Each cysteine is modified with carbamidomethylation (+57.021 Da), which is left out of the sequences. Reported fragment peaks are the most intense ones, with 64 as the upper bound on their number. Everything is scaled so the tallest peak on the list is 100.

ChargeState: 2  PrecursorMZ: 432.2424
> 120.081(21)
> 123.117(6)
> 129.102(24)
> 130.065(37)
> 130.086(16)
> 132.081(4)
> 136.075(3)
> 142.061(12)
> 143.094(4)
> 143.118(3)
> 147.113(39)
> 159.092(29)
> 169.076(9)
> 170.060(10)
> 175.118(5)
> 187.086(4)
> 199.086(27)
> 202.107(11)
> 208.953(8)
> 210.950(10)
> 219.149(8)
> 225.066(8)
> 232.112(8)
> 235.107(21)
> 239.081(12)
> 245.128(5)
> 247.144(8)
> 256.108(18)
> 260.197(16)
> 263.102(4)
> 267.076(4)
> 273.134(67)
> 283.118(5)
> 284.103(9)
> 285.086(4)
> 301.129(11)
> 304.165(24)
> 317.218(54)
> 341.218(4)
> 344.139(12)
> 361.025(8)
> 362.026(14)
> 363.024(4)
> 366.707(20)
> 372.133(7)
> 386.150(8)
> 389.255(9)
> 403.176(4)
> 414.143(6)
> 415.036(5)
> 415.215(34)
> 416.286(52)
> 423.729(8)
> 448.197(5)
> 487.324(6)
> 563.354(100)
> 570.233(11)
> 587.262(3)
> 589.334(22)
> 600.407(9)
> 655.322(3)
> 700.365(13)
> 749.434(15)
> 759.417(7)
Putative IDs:
#1 NWFVGLK (confidence 0.99)
Elemental formula: C43H62N10O9
Theoretical neutral mass: 862.4701 Da
Mass error: +0.1 ppm
Backbone bonds with an ion: 6 of 6
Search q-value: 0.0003
Protein: Fibroblast growth factor 1 (FGF1, P05230)
Location: 121-127
Neutral mass: 862.470 Da
Order not shown by the fragments: none
Assignments:
563.35 → y5
273.13 → a2
317.22 → y3
416.29 → y4
147.11 → y1
159.09 → imm W
304.17 → internal FVG
129.10 → y1-H2O
120.08 → imm F
366.71 → y6-NH3++
130.09 → y1-NH3
260.20 → y2
749.43 → y6
301.13 → b2
284.10 → b2-NH3
423.73 → precursor-NH3++
247.14 → internal FV
219.15 → internal FV-CO
448.20 → b3
283.12 → b2-H2O
587.26 → b5-NH3

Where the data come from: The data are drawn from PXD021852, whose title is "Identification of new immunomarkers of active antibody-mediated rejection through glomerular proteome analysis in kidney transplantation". Source organism: Homo sapiens. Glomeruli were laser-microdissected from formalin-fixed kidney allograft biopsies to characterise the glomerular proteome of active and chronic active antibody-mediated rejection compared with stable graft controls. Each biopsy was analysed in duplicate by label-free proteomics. Sample details: material: laser-microdissected glomeruli from FFPE kidney allograft biopsy. The protein sample was treated with trypsin for digestion. The data come from Orbitrap Fusion Lumos.